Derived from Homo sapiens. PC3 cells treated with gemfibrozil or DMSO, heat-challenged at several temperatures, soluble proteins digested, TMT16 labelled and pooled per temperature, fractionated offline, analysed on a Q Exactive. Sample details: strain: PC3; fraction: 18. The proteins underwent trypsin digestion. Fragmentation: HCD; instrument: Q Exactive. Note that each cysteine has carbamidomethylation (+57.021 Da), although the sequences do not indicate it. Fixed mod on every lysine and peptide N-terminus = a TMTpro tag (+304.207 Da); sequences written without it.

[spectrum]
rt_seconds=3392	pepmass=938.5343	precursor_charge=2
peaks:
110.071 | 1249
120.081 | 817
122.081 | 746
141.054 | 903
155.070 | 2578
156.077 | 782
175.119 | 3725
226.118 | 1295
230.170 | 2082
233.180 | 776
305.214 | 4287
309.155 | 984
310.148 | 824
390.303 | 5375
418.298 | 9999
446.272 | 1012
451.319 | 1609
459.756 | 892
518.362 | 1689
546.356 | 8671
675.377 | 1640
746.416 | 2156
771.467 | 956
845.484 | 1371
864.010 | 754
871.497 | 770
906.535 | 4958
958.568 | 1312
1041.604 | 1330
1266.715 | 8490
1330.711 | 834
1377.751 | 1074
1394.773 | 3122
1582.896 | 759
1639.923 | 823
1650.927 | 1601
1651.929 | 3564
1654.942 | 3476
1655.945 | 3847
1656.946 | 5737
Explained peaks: 175.119: y1; 446.272: y4; 675.377: y7; 746.416: y8; 845.484: y9; 958.568: y10; 1330.711: y13; 418.298: b1; 546.356: b2; 771.467: b4; 1041.604: y11-CH4SO; 1266.715: y13-CH4SO; 1394.773: y14-CH4SO; 390.303: a1; 518.362: a2; 906.535: p-CH4SO++; 305.214: intact tag
Candidate: IQPQM[Oxidation]LVAGATSIAR
Chance of being right: 0.99
Modifications: oxidation on M5
Formula: C75[13C]7H143N21[15N]2O24S
Cleavages seen: 9 of 14
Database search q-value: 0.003
Protein: Vinculin (VCL, P18206)
Organism: Homo sapiens
Peptide ends: one end was not made by the enzyme
Stretches of unproven order: P3-Q4, G9-T11, S12-A14